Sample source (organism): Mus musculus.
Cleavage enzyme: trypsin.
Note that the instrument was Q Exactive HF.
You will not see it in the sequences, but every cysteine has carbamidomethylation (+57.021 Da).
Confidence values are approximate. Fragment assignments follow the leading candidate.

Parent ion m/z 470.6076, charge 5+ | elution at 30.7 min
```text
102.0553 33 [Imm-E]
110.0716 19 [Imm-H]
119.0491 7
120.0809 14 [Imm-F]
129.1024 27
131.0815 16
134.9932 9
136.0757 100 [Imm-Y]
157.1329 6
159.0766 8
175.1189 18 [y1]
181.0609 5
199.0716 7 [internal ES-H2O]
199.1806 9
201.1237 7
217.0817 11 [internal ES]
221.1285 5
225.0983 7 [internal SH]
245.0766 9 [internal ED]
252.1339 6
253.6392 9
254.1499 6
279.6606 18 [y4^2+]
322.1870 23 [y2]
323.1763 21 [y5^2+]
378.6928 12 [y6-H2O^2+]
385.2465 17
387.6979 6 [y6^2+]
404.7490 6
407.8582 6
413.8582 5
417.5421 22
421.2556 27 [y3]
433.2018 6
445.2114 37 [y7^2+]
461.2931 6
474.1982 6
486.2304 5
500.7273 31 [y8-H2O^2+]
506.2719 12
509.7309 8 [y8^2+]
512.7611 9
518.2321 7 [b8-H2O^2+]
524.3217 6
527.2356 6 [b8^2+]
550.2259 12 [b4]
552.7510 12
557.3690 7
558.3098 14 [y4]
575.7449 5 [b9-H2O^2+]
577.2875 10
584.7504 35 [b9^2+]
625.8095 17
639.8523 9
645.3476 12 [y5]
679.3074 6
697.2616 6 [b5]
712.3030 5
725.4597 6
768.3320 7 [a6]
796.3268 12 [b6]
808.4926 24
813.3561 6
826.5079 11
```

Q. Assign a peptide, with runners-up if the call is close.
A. YRDDM[Oxidation]VKEDYEDESHVFR, 99%

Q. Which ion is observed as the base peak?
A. m/z 136.0757 corresponds to Imm-Y, i.e. the immonium ion of tyrosine.

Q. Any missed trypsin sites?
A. 2, namely after R2 and K7.

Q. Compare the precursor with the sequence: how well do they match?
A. The error is 0.0 ppm relative to the theoretical m/z of 470.6076.